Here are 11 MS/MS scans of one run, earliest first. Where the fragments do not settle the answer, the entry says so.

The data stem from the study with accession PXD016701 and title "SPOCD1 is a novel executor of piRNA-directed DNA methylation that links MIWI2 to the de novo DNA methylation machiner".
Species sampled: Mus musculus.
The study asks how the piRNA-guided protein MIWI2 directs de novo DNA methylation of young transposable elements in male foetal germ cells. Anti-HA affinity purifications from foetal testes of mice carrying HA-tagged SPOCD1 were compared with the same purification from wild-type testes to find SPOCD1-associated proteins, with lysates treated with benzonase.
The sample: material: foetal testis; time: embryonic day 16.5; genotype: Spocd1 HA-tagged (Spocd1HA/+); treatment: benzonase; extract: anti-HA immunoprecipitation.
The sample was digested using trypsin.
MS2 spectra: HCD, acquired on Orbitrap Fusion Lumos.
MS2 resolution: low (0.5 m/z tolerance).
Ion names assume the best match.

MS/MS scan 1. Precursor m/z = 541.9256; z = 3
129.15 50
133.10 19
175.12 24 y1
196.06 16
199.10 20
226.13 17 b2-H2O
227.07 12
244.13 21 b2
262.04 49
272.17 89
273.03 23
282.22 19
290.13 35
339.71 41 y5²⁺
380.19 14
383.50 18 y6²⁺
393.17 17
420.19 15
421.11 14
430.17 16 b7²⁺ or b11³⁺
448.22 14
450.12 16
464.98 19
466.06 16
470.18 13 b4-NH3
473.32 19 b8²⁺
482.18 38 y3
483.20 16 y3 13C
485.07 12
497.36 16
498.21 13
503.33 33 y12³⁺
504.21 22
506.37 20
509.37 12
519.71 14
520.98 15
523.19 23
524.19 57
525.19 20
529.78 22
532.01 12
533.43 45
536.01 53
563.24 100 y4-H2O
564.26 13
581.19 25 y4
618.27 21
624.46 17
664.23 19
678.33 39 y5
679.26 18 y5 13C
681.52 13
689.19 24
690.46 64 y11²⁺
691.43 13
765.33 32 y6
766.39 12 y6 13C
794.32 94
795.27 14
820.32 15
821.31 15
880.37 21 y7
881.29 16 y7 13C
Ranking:
1. DKDQQKDSPVFC(cam)R as its M+1 isotope: almost certain

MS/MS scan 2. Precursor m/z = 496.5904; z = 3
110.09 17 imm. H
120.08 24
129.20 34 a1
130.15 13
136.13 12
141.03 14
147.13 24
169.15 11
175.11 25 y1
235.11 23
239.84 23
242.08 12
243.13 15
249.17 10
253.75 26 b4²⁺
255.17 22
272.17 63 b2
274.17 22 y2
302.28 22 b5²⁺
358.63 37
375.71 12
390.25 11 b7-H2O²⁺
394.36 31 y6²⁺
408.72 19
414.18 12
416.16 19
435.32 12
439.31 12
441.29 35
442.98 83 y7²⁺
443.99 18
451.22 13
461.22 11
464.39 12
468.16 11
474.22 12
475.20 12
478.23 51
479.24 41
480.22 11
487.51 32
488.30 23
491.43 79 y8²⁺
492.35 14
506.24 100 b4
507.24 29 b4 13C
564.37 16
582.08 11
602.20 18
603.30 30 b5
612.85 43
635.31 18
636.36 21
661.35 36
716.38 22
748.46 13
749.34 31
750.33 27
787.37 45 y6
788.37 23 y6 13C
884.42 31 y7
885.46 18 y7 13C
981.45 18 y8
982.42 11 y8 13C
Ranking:
1. RDPHPPPWTEVR as its M+1 isotope: almost certain

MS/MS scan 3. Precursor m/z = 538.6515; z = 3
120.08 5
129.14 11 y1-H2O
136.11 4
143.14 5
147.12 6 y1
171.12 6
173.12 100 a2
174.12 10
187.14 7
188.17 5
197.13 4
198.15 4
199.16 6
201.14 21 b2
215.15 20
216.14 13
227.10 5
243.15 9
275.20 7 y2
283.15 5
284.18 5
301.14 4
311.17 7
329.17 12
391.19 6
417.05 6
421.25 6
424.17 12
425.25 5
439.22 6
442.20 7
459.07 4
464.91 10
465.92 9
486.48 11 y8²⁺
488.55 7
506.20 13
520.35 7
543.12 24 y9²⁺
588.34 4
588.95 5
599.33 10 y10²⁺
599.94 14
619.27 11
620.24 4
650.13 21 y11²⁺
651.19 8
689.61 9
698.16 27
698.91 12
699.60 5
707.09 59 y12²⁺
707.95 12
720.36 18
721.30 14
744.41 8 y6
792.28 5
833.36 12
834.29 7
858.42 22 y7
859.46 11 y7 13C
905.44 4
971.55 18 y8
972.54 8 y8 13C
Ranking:
1. SLNTLLLNNNQIKK as its M+1 isotope: almost certain

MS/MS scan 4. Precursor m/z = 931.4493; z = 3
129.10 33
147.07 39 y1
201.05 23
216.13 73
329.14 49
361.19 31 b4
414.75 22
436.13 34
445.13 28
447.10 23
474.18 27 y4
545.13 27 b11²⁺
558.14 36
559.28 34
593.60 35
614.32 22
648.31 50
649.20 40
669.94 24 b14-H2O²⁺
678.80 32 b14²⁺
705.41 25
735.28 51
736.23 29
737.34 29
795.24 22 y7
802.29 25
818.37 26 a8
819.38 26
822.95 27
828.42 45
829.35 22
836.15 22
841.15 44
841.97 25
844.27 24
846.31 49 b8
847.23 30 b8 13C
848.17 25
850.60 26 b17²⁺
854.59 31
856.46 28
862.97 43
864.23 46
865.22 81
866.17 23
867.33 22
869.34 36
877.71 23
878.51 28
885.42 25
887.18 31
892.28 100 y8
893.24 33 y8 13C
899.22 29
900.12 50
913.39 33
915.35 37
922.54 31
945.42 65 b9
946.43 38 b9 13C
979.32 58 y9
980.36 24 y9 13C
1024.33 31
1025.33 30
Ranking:
1. TTGTRETVVSGPLGVEDISPSM(ox)SPDDK as its M+1 isotope: highly likely

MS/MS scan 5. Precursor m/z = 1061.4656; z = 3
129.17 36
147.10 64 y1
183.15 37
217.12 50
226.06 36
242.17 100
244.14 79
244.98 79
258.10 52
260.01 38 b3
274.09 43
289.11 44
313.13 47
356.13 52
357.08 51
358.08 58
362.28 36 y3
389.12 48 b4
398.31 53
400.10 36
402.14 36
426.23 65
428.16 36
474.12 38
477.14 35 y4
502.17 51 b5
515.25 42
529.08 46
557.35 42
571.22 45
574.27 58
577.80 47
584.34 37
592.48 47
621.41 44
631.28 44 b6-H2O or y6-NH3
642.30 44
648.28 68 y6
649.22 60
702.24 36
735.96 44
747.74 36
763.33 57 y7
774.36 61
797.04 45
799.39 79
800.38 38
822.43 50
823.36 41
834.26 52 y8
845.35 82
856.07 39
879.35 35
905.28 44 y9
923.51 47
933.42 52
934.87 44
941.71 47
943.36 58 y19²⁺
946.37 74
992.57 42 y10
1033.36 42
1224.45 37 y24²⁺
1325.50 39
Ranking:
1. GSDELFSTC(cam)VSNGPFIM(ox)SSSASAAN(deam)GNDSKK: highly likely

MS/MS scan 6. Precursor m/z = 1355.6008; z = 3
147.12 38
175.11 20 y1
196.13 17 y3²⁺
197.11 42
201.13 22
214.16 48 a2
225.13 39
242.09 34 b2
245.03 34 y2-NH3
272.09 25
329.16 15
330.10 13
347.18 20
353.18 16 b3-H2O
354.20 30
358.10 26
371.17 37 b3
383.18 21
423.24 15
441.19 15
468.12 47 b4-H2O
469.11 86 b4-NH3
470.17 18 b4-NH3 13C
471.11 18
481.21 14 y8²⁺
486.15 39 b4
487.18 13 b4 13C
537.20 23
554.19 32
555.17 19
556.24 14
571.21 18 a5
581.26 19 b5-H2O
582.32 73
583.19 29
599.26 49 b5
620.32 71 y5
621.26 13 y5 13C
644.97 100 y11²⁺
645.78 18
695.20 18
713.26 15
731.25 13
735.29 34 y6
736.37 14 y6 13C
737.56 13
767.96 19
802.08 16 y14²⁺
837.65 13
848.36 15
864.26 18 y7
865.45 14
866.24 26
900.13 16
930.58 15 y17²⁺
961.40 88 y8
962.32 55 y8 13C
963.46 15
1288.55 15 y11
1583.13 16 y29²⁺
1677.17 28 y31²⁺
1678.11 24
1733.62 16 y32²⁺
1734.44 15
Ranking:
1. QLEDILSTYC(cam)VDNN(deam)QGGPAEEGAQGEPTEPEDTEKSR: less likely
2. QLEDILSTYC(cam)VDN(deam)NQGGPAEEGAQGEPTEPEDTEKSR: less likely
3. QLEDILSTYC(cam)VDNNQGGPAEEGAQGEPTEPEDTEKSR as its M+1 isotope: less likely
4. QLEDILSTYC(cam)VDNNQGGPAEEGAQ(deam)GEPTEPEDTEKSR: less likely

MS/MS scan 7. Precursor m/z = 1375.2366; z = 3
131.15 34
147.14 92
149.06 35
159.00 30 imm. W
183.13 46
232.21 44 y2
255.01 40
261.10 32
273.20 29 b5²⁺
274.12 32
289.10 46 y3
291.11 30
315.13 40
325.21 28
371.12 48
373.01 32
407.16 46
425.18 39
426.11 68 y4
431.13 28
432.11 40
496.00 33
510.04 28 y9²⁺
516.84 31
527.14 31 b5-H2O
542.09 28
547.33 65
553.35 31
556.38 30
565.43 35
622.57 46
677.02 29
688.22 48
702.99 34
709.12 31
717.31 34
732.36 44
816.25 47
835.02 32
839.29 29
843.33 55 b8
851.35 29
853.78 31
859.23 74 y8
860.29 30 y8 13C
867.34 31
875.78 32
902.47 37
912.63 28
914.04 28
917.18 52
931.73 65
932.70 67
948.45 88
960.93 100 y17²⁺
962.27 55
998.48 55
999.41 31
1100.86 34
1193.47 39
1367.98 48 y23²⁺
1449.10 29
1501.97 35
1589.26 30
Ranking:
1. GIITC(cam)AQVQC(cam)VSAC(cam)IWPQEGPSDC(cam)C(cam)PQC(cam)SGC(cam)EHGGR as its M+2 isotope: highly likely

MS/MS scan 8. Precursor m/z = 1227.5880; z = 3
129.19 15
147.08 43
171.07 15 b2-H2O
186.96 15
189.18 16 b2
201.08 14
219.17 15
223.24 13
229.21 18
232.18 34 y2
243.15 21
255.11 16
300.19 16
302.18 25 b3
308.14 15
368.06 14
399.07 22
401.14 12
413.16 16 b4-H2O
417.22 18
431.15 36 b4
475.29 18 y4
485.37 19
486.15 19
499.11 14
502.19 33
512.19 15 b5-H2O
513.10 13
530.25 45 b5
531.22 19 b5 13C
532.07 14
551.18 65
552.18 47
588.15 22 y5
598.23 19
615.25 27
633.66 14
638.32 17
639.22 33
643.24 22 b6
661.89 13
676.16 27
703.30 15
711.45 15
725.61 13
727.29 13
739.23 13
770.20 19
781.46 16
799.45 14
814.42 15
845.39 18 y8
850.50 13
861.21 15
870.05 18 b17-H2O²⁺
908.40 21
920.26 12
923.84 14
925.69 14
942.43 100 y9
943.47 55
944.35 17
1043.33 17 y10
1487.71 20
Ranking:
1. MGLEVIPVTSTTNKITAEDC(cam)TM(ox)EVTPGAEIQDGR as its M+1 isotope: highly likely

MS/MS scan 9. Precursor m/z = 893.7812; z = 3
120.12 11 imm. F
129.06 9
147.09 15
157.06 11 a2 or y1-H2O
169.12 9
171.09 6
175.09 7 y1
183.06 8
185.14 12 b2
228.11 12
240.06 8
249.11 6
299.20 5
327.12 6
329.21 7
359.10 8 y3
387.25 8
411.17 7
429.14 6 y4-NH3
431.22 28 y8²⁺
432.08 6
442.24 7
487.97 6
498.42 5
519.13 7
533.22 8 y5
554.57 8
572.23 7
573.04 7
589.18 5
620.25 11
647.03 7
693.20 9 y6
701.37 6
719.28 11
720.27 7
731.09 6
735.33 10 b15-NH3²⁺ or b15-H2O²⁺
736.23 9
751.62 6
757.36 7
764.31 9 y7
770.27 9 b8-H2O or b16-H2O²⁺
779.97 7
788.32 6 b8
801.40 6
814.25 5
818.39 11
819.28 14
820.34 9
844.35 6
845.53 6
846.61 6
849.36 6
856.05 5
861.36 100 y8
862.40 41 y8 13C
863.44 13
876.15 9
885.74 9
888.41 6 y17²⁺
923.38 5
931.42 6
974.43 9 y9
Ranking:
1. AIGTAC(cam)TLDKLSSPAAFLPAC(cam)SSPSR as its M+1 isotope: highly likely

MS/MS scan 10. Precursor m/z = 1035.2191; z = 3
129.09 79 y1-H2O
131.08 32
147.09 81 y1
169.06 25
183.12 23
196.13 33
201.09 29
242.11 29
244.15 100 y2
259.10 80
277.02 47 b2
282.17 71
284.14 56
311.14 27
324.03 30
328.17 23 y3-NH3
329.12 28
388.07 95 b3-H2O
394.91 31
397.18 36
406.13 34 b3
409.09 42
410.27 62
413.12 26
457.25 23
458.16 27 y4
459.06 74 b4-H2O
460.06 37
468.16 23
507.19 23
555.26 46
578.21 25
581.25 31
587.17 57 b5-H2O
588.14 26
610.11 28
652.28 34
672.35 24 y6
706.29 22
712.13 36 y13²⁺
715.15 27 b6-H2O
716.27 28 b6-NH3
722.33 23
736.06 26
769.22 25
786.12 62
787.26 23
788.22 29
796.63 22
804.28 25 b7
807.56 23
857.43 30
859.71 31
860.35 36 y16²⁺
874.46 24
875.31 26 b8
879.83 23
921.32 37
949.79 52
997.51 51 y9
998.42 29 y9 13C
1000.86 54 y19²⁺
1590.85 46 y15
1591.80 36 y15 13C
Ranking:
1. EM(ox)EAQQAALDPALKPAPLSQPDLTILTPK as its M+1 isotope: highly likely

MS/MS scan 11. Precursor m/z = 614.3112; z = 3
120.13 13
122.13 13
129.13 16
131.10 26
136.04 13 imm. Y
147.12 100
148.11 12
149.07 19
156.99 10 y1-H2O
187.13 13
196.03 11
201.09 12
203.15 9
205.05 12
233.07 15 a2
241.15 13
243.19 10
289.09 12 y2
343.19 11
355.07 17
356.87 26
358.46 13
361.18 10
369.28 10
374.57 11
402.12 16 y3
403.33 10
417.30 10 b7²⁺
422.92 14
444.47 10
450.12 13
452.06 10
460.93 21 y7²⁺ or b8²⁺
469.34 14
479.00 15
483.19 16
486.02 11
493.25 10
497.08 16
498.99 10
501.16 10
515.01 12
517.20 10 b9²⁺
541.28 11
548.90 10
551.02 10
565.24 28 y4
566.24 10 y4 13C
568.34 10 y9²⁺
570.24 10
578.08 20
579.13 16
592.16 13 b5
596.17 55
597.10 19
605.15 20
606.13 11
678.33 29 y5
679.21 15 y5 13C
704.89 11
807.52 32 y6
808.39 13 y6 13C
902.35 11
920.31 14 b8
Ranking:
1. M(ox)LSEDLQSLELYINR as its M+1 isotope: almost certain